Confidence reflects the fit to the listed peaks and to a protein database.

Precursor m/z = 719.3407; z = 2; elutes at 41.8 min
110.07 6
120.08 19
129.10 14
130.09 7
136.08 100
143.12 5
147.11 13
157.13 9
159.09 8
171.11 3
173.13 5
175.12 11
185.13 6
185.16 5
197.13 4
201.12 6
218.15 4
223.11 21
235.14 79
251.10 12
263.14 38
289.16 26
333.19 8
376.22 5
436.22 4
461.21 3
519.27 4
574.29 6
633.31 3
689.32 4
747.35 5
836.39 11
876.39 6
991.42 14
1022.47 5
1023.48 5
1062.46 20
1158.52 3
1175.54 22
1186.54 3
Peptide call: YVLADENNWWK - confident, 99%
Mods: none
Monoisotopic mass: 1436.6725 Da
Cleavages seen: 9 of 10
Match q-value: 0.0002
Neutral mass: 1436.667 Da
Assigned peaks:
| m/z | ion |
|---|---|
| 147.11 | y1 |
| 333.19 | y2 |
| 519.27 | y3 |
| 633.31 | y4 |
| 747.35 | y5 |
| 876.39 | y6 |
| 991.42 | y7 |
| 1062.46 | y8 |
| 1175.54 | y9 |
| 263.14 | b2 |
| 376.22 | b3 |
| 129.10 | y1-H2O |
| 130.09 | y1-NH3 |
| 1158.52 | y9-NH3 |
| 235.14 | a2 |
| 157.13 | internal LA-CO |
| 185.13 | internal LA |
| 136.08 | immonium Y |
| 159.09 | immonium W |

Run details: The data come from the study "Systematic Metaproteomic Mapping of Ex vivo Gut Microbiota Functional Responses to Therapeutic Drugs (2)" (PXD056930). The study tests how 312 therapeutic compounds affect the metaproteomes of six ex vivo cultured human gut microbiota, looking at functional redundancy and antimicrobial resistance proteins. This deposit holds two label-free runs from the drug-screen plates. Recorded for this sample: organism: human gut metagenome; material: feces (ex vivo cultured gut microbiota). Proteolysis: trypsin. The instrument in this experiment was Orbitrap Exploris 480; ions were fragmented by HCD.